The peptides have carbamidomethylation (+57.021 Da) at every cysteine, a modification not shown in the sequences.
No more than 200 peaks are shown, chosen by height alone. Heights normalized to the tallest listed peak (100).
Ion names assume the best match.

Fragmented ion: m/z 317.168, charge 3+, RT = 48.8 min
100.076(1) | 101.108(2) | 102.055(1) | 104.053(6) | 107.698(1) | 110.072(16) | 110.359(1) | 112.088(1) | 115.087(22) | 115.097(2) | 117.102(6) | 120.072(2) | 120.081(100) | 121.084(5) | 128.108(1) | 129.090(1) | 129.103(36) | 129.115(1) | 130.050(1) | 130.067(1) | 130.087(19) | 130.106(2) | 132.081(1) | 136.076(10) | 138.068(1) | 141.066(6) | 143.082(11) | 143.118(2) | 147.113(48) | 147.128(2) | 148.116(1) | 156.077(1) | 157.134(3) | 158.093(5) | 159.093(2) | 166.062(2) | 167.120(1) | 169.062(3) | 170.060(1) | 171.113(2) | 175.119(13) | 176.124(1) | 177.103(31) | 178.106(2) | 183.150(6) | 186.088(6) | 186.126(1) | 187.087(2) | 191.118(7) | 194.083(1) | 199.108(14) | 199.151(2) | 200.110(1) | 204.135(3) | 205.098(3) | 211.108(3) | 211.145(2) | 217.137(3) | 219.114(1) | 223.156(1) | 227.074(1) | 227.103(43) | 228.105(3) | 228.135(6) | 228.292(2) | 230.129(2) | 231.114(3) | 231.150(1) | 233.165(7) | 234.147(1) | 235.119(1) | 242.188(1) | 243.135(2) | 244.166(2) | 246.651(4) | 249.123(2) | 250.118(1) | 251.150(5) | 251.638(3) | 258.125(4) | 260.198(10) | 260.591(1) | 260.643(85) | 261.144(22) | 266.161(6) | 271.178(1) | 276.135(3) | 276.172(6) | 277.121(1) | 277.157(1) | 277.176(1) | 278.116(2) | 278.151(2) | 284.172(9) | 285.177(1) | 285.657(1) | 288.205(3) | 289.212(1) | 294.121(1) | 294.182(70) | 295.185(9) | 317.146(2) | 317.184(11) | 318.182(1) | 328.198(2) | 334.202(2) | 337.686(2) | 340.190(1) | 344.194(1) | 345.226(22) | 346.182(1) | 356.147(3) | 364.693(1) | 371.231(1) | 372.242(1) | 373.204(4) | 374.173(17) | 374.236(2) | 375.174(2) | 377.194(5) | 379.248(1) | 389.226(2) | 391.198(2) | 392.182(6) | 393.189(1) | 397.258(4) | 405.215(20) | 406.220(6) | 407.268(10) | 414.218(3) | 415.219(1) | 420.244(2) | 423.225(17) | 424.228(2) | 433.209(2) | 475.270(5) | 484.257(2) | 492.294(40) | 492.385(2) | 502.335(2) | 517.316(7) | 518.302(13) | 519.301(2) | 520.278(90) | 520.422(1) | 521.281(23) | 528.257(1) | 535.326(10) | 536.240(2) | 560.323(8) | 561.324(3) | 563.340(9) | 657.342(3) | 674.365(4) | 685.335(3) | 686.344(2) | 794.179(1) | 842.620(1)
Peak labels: 147.113 is y1, 284.172 is y2, 397.258 is y3, 560.323 is y4, 674.365 is y5, 337.686 is y5^2, 373.204 is y6^2, 205.098 is b2, 276.135 is b3, 129.103 is y1-H2O, 130.087 is y1-NH3, 266.161 is y2-H2O, 379.248 is y3-H2O, 657.342 is y5-NH3, 364.693 is y6-NH3^2, 187.087 is b2-H2O, 258.125 is b3-H2O, 177.103 is a2, 391.198 is internal NYL, 414.218 is internal YLH, 528.257 is internal NYLH, 101.108 is imm. K, 110.072 is imm. H, 120.081 is imm. F, 136.076 is imm. Y, 121.084 is imm. F+i, 148.116 is y1+i, 178.106 is a2+i, 285.177 is y2+i, 415.219 is internal YLH+i, 561.324 is y4+i
Possible peptides:
- GFANYLHK: 99%
Mods: none | Formula: C45H64N12O11 | Calculated mass: 948.4818 Da | Share of listed intensity explained: 29% | Cleavages seen: 6 of 7 | Protein match: NIF3-like protein 1 (767622, A0A8R2G9U6) | Position in protein: 268-275

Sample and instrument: The sample is from Bombyx mori. Experimental condition: material: whole animal; time: pupa, day 3 post-pupation; stage: pupa. The proteins underwent trypsin digestion. The peptide ions were fragmented by HCD; the mass spectrometer was Orbitrap Exploris 480.